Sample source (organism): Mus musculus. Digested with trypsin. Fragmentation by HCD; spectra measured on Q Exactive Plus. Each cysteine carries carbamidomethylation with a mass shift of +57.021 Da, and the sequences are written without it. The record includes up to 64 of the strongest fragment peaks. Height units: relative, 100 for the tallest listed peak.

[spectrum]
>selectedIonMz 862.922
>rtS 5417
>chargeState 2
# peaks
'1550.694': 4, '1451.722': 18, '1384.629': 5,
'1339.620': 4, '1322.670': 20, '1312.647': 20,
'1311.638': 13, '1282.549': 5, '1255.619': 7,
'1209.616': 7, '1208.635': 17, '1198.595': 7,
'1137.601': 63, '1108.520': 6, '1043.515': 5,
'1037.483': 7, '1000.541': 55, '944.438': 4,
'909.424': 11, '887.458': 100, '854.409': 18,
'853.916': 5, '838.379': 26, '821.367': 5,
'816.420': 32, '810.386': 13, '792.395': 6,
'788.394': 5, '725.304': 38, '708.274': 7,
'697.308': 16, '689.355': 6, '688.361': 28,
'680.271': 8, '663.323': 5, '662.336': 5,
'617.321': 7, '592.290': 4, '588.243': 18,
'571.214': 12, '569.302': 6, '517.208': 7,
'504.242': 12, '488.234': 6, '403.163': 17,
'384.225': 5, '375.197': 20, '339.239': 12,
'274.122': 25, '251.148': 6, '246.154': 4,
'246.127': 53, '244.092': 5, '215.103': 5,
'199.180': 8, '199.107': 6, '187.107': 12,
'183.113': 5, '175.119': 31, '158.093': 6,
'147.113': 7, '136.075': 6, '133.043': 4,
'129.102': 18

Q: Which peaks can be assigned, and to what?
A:
- y1, 175.119
- y3, 375.197
- y4, 504.242
- y5, 617.321
- y6, 688.361
- y7, 816.420
- y8, 887.458
- y9, 1000.541
- y10, 1137.601
- y10++, 569.302
- y11, 1208.635
- y12, 1322.670
- y13, 1451.722
- b2, 274.122
- b3, 403.163
- b4, 517.208
- b5, 588.243
- b6, 725.304
- b7, 838.379
- b8, 909.424
- b9, 1037.483
- b10, 1108.520
- y1-NH3, 158.093
- b5-NH3, 571.214
- b6-NH3, 708.274
- b7-NH3, 821.367
- a1, 133.043
- a2, 246.127
- a6, 697.308
- precursor-H2O++, 853.916
- precursor-NH3++, 854.409
- internal EN, 244.092
- internal HL, 251.148
- internal LAQA, 384.225

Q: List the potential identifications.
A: CLENAHLAQALEAER
ID confidence: 0.99

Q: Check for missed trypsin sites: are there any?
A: It has none.

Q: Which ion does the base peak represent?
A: mz=887.458; ion=y8; description=the last 8 residues (AQALEAER), charge 1+